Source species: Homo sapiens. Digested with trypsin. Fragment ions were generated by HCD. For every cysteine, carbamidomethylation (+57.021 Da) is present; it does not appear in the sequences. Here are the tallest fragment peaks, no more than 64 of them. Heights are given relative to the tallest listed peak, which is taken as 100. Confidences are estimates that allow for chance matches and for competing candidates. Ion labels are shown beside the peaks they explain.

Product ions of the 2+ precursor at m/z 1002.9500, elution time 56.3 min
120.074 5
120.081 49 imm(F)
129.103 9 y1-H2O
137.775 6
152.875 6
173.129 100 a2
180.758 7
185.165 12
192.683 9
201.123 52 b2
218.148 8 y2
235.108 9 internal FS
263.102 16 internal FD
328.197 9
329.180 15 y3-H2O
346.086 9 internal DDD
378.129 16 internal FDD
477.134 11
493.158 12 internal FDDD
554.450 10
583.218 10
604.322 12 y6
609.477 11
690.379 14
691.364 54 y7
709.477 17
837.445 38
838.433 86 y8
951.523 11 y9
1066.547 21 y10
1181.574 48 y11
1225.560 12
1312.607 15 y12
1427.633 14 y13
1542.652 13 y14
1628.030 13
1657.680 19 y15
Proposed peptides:
  SIFDDDMDDIFSSGIQ[Deamidated]AK	0.90
Modified residues: deamidation on Q16
Molecular formula: C86H129N19O34S
Calculated mass: 2003.8670 Da
Mass error: +9.2 ppm
Source protein: WASH complex subunit 2A (WASHC2A, Q641Q2)
Location: 1289-1306
Protein's organism: Homo sapiens
Neutral mass: 2003.885 Da